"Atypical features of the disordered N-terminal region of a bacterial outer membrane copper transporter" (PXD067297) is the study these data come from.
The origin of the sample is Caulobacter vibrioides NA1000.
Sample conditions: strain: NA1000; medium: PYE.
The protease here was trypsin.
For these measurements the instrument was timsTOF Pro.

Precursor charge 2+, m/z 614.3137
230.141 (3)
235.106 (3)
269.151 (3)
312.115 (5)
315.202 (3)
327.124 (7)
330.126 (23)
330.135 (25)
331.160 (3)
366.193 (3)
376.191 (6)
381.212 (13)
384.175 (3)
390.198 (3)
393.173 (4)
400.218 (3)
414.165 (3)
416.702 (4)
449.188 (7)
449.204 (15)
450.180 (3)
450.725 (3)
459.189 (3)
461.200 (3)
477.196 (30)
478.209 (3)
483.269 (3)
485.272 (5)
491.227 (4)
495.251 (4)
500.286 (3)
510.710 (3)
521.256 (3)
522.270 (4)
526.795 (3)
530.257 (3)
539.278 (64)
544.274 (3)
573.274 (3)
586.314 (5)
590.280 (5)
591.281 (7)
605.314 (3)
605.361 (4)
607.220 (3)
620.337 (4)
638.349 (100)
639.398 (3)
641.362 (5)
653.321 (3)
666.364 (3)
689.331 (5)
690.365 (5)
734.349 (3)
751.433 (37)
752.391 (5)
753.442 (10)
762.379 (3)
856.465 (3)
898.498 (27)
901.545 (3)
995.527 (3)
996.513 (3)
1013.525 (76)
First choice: DVDFIVGTFSK (prob. 0.99)
PTMs: none
Formula: C57H86N12O18
Precursor mass error: -4.4 ppm
Explained intensity: 68%
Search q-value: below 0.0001
Organism: Caulobacter vibrioides
Precursor neutral mass: 1226.613 Da
Fragment matches:
381.212: y3
539.278: y5
638.349: y6
751.433: y7
898.498: y8
1013.525: y9
330.126: b3
477.196: b4
590.280: b5
620.337: y6-H2O
312.115: b3-H2O
459.189: b4-H2O
449.204: a4
605.314: parent-H2O++
235.106: internal FS
393.173: internal GTFS